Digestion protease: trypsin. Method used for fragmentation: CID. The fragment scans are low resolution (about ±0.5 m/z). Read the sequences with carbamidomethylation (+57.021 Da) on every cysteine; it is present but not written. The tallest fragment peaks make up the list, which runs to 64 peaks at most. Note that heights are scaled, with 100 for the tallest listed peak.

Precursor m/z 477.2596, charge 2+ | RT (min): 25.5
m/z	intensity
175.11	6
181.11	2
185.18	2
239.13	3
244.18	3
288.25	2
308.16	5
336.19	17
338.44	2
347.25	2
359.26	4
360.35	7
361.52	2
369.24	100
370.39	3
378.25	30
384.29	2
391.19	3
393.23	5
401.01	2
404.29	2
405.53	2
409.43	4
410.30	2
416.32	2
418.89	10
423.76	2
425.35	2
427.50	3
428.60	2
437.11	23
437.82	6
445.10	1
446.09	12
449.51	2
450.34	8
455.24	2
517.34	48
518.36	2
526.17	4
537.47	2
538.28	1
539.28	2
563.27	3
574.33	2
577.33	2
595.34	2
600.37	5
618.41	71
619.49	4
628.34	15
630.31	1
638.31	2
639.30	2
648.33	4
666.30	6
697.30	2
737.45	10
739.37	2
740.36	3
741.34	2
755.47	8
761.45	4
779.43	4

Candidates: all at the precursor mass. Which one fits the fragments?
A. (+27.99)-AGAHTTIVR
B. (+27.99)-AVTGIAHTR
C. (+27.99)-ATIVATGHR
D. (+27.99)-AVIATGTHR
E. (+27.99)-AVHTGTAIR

E; (+27.99)-AVHTGTAIR. b and y ions matched to peaks: 4 for A, 5 for B, 4 for C, 5 for D and 13 for E.

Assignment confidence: fairly confident, 90%
Fragment matches: 175.11 is y1; 308.16 is a3; 336.19 is b3; 359.26 is y3; 369.24 is y7-H2O(2+); 378.25 is y7(2+); 418.89 is y8-H2O(2+); 437.11 is b4; 517.34 is y5; 518.36 is y5+i; 600.37 is y6-H2O; 618.41 is y6; 619.49 is y6+i; 638.31 is a7; 648.33 is b7-H2O; 666.30 is b7; 737.45 is y7-H2O; 755.47 is y7; 761.45 is b8-H2O; 779.43 is b8